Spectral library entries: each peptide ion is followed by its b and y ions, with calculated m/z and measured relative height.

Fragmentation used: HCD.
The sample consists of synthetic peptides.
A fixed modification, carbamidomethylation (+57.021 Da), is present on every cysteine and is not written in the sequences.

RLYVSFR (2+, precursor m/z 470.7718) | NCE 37
> 175.119 / 100 (y1)
> 270.192 / 7 (b2)
> 310.182 / 1 (b5^2)
> 322.187 / 7 (y2)
> 409.219 / 19 (y3)
> 433.256 / 25 (b3)
> 508.288 / 24 (y4)
> 532.324 / 32 (b4)
> 619.356 / 49 (b5)
> 671.351 / 74 (y5)
> 766.425 / 19 (b6)
> 784.435 / 64 (y6)

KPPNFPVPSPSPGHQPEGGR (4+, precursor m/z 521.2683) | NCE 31
> 175.119 / 4 (y1)
> 226.155 / 4 (b2)
> 232.140 / 2 (y2)
> 258.132 / 3 (y5^2)
> 289.162 / 8 (y3)
> 292.663 / 5 (b5^2)
> 312.155 / 4 (y9^3)
> 322.162 / 1 (y6^2)
> 341.190 / 62 (b6^2)
> 373.516 / 13 (y11^3)
> 390.691 / 9 (y7^2)
> 418.204 / 3 (y4)
> 419.202 / 3 (y8^2)
> 434.878 / 14 (y13^3)
> 437.251 / 9 (b4)
> 467.728 / 87 (y9^2)
> 511.244 / 20 (y10^2)
> 515.257 / 51 (y5)
> 559.771 / 82 (y11^2)
> 584.319 / 100 (b5)
> 603.286 / 33 (y12^2)
> 643.316 / 23 (y6)
> 651.813 / 61 (y13^2)
> 681.372 / 2 (b6)
> 701.347 / 1 (y14^2)
> 780.440 / 47 (b7)
> 837.396 / 5 (y8)
> 934.449 / 22 (y9)
> 964.525 / 3 (b9)
> 1021.481 / 7 (y10)
> 1118.534 / 6 (y11)
> 1205.566 / 1 (y12)

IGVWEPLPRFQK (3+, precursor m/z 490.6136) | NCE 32
> 147.113 / 3 (y1)
> 171.113 / 13 (b2)
> 270.181 / 3 (b3)
> 275.171 / 1 (y2)
> 338.200 / 3 (y5^2)
> 394.742 / 1 (y6^2)
> 422.240 / 1 (y3)
> 443.269 / 37 (y7^2)
> 456.261 / 1 (b4)
> 507.790 / 5 (y8^2)
> 578.341 / 1 (y4)
> 585.303 / 2 (b5)
> 600.830 / 11 (y9^2)
> 650.364 / 2 (y10^2)
> 662.364 / 1 (b11^2)
> 675.394 / 32 (y5)
> 678.875 / 11 (y11^2)
> 682.356 / 1 (b6)
> 788.478 / 4 (y6)
> 885.531 / 100 (y7)
> 1014.573 / 13 (y8)
> 1200.652 / 3 (y9)

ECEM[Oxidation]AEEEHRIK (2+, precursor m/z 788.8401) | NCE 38
> 147.113 / 11 (y1)
> 260.197 / 12 (y2)
> 290.081 / 22 (b2)
> 416.298 / 22 (y3)
> 419.123 / 13 (b3)
> 553.357 / 100 (y4)
> 682.399 / 24 (y5)
> 811.442 / 52 (y6)
> 940.485 / 53 (y7)
> 1011.522 / 84 (y8)

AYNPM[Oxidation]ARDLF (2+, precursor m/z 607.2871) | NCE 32
> 166.086 / 21 (y1)
> 235.108 / 39 (b2)
> 279.170 / 3 (y2)
> 349.151 / 10 (b3)
> 433.215 / 73 (y7^2)
> 490.237 / 5 (y8^2)
> 550.298 / 6 (y4)
> 621.336 / 18 (y5)
> 768.371 / 13 (y6)
> 865.424 / 100 (y7)
> 935.404 / 5 (b8)
> 979.467 / 32 (y8)
> 1048.488 / 4 (b9)

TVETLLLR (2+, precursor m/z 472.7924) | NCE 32
> 175.119 / 9 (y1)
> 201.123 / 23 (b2)
> 257.689 / 1 (y4^2)
> 288.203 / 6 (y2)
> 330.166 / 2 (b3)
> 401.287 / 8 (y3)
> 431.214 / 1 (b4)
> 514.371 / 8 (y4)
> 615.419 / 28 (y5)
> 744.461 / 100 (y6)
> 843.530 / 3 (y7)